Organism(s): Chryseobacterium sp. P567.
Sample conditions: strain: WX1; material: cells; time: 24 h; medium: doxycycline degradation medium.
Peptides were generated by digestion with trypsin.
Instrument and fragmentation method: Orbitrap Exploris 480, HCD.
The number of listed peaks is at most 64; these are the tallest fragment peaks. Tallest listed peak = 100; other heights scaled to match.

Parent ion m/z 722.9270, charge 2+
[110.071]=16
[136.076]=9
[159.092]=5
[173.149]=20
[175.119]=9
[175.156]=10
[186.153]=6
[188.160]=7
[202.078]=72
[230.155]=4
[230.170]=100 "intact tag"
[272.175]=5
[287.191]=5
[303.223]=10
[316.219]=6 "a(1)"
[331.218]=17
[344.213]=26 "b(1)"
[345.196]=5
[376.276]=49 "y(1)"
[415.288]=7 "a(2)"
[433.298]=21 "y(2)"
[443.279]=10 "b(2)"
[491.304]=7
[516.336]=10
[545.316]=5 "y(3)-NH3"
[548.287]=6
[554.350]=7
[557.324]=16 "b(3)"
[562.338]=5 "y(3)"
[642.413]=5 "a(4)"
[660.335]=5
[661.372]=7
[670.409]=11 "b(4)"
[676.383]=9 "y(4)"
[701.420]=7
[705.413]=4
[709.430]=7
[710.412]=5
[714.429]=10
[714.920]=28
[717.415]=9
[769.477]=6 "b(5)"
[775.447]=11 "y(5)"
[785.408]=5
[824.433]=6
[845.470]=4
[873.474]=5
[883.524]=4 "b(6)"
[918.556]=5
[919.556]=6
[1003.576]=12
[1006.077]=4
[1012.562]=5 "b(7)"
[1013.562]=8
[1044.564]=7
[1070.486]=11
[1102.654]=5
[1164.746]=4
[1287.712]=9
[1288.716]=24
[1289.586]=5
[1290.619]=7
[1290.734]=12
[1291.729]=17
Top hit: (tmt)-NVNIVNEGK(tmt)
Match probability: 0.99
PTMs: a TMT 6/10/11-plex tag on the N-terminus and a TMT 6/10/11-plex tag on K9
Chemical formula: C57[13C]8H111N15[15N]2O19
Calculated mass: 1443.8451 Da
Mass error: -3.9 ppm
Explained intensity: 39%
Source protein: Dihydroorotase (EU348_19890, A0A411DSK7)
Residues: 7-15